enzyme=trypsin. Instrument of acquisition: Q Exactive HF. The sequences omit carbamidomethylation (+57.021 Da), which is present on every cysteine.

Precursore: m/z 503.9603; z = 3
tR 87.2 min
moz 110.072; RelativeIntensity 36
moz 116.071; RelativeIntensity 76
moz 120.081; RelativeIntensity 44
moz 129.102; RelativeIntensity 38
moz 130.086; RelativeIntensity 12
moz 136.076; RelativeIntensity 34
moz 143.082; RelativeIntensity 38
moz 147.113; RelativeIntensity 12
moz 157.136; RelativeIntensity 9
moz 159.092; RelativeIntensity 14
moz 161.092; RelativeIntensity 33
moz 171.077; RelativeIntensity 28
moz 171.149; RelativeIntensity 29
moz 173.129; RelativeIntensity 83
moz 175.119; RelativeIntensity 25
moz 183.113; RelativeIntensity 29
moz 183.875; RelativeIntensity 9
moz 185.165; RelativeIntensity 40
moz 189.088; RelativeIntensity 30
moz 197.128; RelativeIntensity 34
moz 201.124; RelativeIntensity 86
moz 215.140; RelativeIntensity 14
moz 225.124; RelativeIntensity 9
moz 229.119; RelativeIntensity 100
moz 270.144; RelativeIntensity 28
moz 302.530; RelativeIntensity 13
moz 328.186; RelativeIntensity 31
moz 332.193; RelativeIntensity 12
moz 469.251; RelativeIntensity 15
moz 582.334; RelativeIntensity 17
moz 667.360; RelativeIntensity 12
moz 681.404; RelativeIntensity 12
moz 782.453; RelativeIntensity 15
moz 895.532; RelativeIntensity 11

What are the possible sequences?
STVEVVLTVLHAGGK
Match confidence: 0.99
Other contenders: none

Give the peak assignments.
- y(1)-H2O+, 129.102
- immonium H, 110.072
- a(2)+, 161.092
- internal VEV, 328.186
- b(2)+, 189.088
- b(2)-H2O+, 171.077
- b(3)-H2O+, 270.144
- y(6)+, 582.334
- y(5)+, 469.251
- y(8)+, 782.453
- y(1)-NH3+, 130.086
- y(4)+, 332.193
- y(7)+, 681.404
- y(1)+, 147.113
- y(9)+, 895.532

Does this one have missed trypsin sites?
None present.

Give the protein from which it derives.
DNA gyrase subunit B (gyrB, A0A4Y3QPB6, Microbacterium testaceum), residues 109 to 123.